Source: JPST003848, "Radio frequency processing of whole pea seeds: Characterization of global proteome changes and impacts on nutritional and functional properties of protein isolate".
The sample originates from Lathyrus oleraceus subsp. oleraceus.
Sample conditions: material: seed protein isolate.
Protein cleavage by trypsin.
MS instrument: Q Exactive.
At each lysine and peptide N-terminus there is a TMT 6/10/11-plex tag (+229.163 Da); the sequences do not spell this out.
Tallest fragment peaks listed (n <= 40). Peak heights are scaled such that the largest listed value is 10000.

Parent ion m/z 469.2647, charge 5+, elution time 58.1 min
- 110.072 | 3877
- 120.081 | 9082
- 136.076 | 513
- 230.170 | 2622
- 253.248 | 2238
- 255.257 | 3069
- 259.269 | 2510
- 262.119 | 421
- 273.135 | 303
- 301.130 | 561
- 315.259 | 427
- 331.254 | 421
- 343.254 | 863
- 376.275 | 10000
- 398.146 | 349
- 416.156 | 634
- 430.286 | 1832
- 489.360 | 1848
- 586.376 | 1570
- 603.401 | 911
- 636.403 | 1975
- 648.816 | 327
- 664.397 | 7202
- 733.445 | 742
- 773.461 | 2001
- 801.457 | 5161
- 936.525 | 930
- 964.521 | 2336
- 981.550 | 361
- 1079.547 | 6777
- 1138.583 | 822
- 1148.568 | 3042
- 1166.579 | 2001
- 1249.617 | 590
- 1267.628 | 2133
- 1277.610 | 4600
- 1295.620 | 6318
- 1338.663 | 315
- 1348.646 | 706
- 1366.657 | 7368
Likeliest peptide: LSPHHYDSEAILFNIK
Confidence: 99%
Modifications: only the fixed ones | Chemical formula: C103[13C]8H170N24[15N]2O29 | Calculated mass: 2341.2836 Da | Matched intensity: 90% | Protein: p54 protein (p54, O49927) | Species: Pisum sativum | Precursor neutral mass: 2341.287 Da | Specificity: one end was not made by the enzyme
Explained peaks: y1 (376.28); F immonium (120.08); b10 (1366.66); b4 (664.40); b7 (1079.55); b9 (1295.62); b5 (801.46); b9-H2O (1277.61); H immonium (110.07); b8-H2O (1148.57); cleaved tag (230.17); b6 (964.52); a9 (1267.63); a5 (773.46); b8 (1166.58); a4 (636.40); y2 (489.36); b2 (430.29); y3-NH3 (586.38); a6 (936.53); y3 (603.40); b1 (343.25); a8 (1138.58); y4-NH3 (733.45); b10-H2O (1348.65); int. HYD (416.16); int. HY (301.13); Y immonium (136.08); a1 (315.26); int. FN (262.12); a10 (1338.66); int. HY-CO (273.14)